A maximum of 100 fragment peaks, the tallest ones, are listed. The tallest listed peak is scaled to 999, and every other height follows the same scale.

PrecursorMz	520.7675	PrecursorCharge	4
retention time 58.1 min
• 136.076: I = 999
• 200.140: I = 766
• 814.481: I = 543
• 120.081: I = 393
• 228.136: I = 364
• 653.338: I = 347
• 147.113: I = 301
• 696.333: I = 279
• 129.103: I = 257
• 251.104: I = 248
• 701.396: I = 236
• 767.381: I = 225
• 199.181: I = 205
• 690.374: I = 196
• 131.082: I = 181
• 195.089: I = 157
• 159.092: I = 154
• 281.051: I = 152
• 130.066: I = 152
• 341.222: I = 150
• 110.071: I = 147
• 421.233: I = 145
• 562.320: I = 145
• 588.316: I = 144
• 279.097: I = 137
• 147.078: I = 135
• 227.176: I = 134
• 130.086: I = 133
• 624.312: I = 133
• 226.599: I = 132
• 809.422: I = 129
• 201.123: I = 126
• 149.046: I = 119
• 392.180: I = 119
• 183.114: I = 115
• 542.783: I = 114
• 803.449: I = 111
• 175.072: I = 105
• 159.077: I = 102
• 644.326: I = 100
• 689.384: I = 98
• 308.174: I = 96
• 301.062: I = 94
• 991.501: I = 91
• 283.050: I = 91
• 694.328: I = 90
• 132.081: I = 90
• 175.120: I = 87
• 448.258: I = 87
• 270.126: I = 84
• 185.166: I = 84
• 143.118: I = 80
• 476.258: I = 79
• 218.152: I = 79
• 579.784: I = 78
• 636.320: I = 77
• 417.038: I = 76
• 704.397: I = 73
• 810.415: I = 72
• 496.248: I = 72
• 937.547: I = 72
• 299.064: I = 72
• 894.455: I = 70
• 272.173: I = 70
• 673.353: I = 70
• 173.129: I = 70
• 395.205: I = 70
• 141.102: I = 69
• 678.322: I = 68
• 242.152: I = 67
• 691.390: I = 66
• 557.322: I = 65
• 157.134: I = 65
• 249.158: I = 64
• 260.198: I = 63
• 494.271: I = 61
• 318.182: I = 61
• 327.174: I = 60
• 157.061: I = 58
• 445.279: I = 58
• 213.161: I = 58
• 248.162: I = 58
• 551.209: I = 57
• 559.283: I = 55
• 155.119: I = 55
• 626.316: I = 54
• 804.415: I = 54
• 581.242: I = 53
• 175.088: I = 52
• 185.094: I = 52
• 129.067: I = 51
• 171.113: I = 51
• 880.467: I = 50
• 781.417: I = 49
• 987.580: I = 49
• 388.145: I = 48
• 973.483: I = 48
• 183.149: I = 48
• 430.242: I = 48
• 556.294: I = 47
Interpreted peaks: y1 (147.113); y2 (218.152); y6 (653.338); y6++ (327.174); y7 (767.381); y8 (880.467); y10++ (579.784); y11++ (636.320); b2 (195.089); b3 (308.174); b4 (395.205); b5 (494.271); b7 (696.333); b8 (809.422); y1-H2O (129.103); y1-NH3 (130.086); y2-H2O (200.140); y2-NH3 (201.123); b5-H2O (476.258); b7-H2O (678.322); imm. H (110.071); imm. Y (136.076)
Peptide call: GHLSVSDLLDYINPSHNAK (0.99)
Chemical formula: C91H142N26O30 | Precursor mass error: +1.1 ppm | Share of listed intensity explained: 36% | Bonds covered: 12 of 18 | Neutral mass: 2079.041 Da

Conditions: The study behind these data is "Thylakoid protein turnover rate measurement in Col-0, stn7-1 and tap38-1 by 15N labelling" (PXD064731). organism=Arabidopsis thaliana. Experimental condition: strain: Col-0; genotype: wild type; treatment: 15N metabolic labelling. Proteins were proteolysed with trypsin. Instrument = Orbitrap Exploris 240; fragmentation = HCD.